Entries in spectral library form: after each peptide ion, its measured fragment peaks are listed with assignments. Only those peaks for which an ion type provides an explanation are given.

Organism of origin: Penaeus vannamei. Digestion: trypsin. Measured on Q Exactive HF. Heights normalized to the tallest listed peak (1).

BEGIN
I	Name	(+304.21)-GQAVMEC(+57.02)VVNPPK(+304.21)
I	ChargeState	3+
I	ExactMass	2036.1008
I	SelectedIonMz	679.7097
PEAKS
104.0534[0.085] "imm(M)";133.0430[0.130] "imm(C(cam))";274.6884[0.150] "y2++";323.2160[0.562] "y3++";451.3146[1.000] "y1+";548.3697[0.347] "y2+";561.3287[0.163] "b3+";645.4226[0.410] "y3+";660.3968[0.399] "b4+";759.4651[0.089] "y4+"
791.4398[0.140] "b5+";920.4787[0.138] "b6+";1080.5078[0.116] "b7+";1179.5782[0.067] "b8+"
END
Assignment confidence: 0.98